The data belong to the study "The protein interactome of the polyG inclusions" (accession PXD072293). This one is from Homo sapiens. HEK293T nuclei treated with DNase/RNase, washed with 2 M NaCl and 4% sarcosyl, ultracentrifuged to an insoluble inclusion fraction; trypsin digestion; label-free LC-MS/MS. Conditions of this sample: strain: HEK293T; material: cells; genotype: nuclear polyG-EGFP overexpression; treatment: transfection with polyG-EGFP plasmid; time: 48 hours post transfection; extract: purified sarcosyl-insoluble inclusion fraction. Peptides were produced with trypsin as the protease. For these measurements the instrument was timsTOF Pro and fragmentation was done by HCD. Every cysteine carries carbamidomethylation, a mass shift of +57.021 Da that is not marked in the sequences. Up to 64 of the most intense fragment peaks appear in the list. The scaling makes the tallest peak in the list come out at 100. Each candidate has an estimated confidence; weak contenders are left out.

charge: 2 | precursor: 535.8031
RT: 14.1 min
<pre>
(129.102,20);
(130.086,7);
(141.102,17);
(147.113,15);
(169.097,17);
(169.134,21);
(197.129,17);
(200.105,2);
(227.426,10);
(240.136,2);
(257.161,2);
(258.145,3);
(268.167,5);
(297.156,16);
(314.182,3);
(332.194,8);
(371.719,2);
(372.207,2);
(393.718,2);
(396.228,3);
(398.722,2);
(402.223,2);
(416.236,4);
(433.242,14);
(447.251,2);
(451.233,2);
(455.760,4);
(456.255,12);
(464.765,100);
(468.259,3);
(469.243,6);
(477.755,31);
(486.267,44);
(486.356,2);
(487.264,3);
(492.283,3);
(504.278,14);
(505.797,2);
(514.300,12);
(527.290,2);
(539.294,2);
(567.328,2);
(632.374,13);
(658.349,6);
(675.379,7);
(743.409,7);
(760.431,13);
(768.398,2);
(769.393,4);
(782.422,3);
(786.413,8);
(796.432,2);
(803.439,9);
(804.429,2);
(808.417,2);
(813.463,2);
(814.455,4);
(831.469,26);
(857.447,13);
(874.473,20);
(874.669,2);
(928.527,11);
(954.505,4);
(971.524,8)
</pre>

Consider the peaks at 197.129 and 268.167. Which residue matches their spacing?
The difference is 71.038, which corresponds to alanine (A), residue mass 71.037.

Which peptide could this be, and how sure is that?
VPAQK(carb)ATGQK, 0.90

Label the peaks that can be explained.
486.267 (y9^2), 477.755 (y9-NH3^2), 169.134 (a2), 129.102 (y1-H2O), 874.473 (y8), 169.097 (internal-PA), 197.129 (b2), 141.102 (internal-PA-CO), 297.156 (internal-PAQ), 147.113 (y1), 504.278 (y5), 433.242 (y4), 857.447 (y8-NH3), 803.439 (y7), 786.413 (y7-NH3), 971.524 (y9), 332.194 (y3), 130.086 (y1-NH3), 675.379 (y6), 658.349 (y6-NH3), 268.167 (b3), 954.505 (y9-NH3), 468.259 (internal-PAQK(carb)), 396.228 (b4), 258.145 (y2-NH3), 314.182 (y3-H2O), 257.161 (y2-H2O), 402.223 (y7^2), 527.290 (prec-NH3^2), 398.722 (b8^2), 796.432 (b8), 539.294 (internal-PAQK(carb)A), 567.328 (b5), 200.105 (internal-AQ)

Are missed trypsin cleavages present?
No missed cleavages.

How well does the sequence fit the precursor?
Theoretical m/z 535.8013; mass error +3.4 ppm.

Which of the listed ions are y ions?
y1, y3, y4, y5, y6, y7, y8 and y9.

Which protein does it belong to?
Large ribosomal subunit protein eL14 (RPL14, P50914), residues 178 to 187.